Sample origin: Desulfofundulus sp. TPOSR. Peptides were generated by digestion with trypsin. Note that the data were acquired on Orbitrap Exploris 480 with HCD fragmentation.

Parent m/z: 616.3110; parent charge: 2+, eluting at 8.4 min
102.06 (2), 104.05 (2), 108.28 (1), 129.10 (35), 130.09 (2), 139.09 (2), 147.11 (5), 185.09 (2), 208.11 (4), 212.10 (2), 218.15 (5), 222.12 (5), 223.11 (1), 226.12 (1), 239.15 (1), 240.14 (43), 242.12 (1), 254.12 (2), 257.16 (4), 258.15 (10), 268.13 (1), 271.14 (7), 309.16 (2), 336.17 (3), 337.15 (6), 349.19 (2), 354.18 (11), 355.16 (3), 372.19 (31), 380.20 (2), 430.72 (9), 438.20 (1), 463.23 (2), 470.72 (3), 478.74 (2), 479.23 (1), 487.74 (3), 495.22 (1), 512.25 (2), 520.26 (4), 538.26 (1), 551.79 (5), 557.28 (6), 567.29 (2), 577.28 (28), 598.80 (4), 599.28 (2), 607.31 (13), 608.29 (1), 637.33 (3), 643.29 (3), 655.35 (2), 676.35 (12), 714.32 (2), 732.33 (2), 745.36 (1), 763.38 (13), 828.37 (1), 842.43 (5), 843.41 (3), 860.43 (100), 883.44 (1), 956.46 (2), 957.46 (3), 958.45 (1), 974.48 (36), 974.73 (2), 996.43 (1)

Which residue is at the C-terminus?
Lysine, i.e. K.

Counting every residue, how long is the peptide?
12 residues in total.

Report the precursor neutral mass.
That works out to 1230.607 Da: (m/z − 1.00728) × 2.

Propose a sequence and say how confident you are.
{"EKNPSVGGNMAK": "99%"}

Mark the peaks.
102.06 → a1
104.05 → imm M
129.10 → y1-H2O
130.09 → y1-NH3
147.11 → y1
185.09 → int(PS)
212.10 → int(NP)
218.15 → y2
240.14 → b2-H2O
258.15 → b2
349.19 → y3
354.18 → b3-H2O
355.16 → b3-NH3
372.19 → b3
430.72 → y9 2+
463.23 → y4
478.74 → y10-H2O 2+
479.23 → y10-NH3 2+
487.74 → y10 2+
512.25 → int(PSVGGN)
520.26 → y5
538.26 → b5-H2O
551.79 → y11 2+
577.28 → y6
607.31 → prec-H2O 2+
637.33 → b6-H2O
655.35 → b6
676.35 → y7
745.36 → y8-H2O
763.38 → y8
842.43 → y9-H2O
843.41 → y9-NH3
860.43 → y9
883.44 → b9
956.46 → y10-H2O
957.46 → y10-NH3
974.48 → y10

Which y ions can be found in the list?
y1, y2, y3, y4, y5, y6, y7, y8, y9, y10 and y11.

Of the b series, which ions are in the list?
b2, b3, b6 and b9.

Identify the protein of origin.
4Fe-4S dicluster domain-containing protein (GFC01_12465, A0A6N7ISM0, Desulfofundulus thermobenzoicus), residues 171 to 182.

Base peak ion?
For m/z 860.43, the assignment is y9: the last 9 residues (PSVGGNMAK), charge 1+.